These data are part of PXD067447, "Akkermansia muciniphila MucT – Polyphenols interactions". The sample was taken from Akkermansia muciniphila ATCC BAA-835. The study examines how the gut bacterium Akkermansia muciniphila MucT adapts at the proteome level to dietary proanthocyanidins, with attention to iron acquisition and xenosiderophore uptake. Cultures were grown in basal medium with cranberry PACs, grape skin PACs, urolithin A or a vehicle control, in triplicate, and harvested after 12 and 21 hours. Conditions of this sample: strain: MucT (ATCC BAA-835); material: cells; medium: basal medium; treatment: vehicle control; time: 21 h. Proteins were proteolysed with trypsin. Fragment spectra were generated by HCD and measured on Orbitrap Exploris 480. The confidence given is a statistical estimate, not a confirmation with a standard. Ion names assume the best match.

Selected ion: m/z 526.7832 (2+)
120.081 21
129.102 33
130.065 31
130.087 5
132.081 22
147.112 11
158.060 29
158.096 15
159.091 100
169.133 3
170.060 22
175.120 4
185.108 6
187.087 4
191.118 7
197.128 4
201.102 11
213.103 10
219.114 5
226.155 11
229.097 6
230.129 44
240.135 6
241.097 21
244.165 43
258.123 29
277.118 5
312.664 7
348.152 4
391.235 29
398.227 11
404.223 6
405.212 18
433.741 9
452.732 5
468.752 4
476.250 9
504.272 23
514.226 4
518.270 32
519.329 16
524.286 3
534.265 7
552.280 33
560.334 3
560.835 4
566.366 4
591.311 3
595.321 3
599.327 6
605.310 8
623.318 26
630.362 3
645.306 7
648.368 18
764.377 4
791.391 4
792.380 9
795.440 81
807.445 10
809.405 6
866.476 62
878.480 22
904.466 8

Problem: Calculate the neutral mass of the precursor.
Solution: 1051.552 Da, which is the difference m/z − 1.00728 multiplied by 2.

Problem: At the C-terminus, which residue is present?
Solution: That is lysine (K).

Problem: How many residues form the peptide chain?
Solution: Peptide length = 8 residues.

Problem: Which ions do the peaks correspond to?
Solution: y1 = 147.112, y2 = 244.165, y3 = 391.235, y4 = 519.329, y5 = 648.368, y6 = 795.440, y6^2+ = 398.227, y7 = 866.476, y7^2+ = 433.741, b2 = 258.123, b6 = 809.405, y1-H2O = 129.102, y1-NH3 = 130.087, y2-H2O = 226.155, y5-H2O = 630.362, b5-NH3 = 645.306, b6-H2O = 791.391, b6-NH3 = 792.380, a2 = 230.129, p-NH3^2+ = 518.270, int AF-CO = 191.118, int AF = 219.114, int FE = 277.118, int AFE = 348.152, int FEK = 405.212, int AFEK = 476.250, int FEKF = 552.280, imm. F = 120.081, imm. W = 159.091

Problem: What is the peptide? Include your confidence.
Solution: WAFEKFPK (confidence 99%)

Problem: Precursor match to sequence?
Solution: Calc. m/z 526.7818, error +2.6 ppm.

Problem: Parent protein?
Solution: Carbamoyl phosphate synthase large chain (carB_2, A0A6N2T1A2), residues 359 to 366 (not unique: other genes encoding it, 1).

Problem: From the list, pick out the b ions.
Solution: b2 and b6.